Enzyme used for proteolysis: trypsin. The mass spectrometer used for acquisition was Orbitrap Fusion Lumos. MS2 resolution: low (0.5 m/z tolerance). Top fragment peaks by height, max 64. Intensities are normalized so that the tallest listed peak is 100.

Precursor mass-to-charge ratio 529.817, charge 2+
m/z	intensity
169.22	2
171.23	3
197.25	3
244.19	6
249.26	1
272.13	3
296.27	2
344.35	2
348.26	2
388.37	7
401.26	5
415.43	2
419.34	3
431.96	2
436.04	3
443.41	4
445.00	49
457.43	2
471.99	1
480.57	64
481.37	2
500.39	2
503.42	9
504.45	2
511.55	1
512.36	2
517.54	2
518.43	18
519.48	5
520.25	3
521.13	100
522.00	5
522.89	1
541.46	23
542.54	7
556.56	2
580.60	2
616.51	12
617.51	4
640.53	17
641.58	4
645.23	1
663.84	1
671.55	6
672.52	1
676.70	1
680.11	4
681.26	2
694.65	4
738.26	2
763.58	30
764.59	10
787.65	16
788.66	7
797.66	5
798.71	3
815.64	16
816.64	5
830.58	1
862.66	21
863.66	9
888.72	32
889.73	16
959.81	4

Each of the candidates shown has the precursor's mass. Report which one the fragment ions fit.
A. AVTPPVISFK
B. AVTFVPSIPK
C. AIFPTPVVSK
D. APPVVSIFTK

Candidate B: AVTFVPSIPK. The number of matched b and y ions is 5 for A, 11 for B, 1 for C and 2 for D.

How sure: almost certain, 99%
Assigned peaks: 171.23: b2 | 272.13: b3 | 401.26: b4-H2O | 419.34: b4 | 445.00: y8++ | 500.39: b5-H2O | 518.43: b5 | 519.48: b5 isotope | 521.13: precursor-H2O++ | 541.46: y5 | 542.54: y5 isotope | 640.53: y6 | 641.58: y6 isotope | 787.65: y7 | 788.66: y7 isotope | 797.66: b8-H2O | 798.71: b8-H2O isotope | 815.64: b8 | 816.64: b8 isotope | 888.72: y8 | 889.73: y8 isotope